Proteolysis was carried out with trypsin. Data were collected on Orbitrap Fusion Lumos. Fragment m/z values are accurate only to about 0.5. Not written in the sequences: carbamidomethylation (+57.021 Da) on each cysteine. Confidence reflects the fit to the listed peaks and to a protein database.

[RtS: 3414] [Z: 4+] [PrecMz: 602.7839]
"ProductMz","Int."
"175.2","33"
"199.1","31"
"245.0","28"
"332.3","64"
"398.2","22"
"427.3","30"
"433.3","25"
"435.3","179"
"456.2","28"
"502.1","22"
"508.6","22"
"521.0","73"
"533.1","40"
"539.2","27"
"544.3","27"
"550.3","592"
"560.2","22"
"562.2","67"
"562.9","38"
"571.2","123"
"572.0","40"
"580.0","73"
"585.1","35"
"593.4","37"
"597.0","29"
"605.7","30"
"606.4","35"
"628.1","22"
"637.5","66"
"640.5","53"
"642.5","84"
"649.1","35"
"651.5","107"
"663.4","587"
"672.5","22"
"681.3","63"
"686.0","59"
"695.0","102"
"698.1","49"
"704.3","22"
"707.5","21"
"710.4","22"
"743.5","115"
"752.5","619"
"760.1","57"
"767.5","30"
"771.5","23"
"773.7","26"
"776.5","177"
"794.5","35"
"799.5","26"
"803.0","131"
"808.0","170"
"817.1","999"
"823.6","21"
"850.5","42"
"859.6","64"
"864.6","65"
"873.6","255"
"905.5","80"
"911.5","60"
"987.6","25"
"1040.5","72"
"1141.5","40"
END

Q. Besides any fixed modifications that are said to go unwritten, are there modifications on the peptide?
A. No, none.

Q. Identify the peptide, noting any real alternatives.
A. VNSRSHTEETCSDELIDFLR, 99%

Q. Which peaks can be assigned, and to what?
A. 175.2 is y1, 435.3 is y3, 456.2 is b8(2+), 544.3 is b5, 550.3 is y4, 571.2 is b10(2+), 642.5 is b11-H2O(2+), 651.5 is b11(2+), 663.4 is y5, 681.3 is b6, 695.0 is b12(2+), 743.5 is b13-H2O(2+), 752.5 is b13(2+), 776.5 is y6, 808.0 is b14-H2O(2+), 817.1 is b14(2+), 873.6 is b15(2+), 905.5 is y7, 911.5 is b8, 987.6 is b17(2+), 1040.5 is b9, 1141.5 is b10

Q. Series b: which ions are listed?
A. b5, b6, b8, b9, b10, b11, b12, b13, b14, b15 and b17.

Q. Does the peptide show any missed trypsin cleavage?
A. 1, C-terminal to R4.

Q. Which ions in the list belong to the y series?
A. y1, y3, y4, y5, y6 and y7.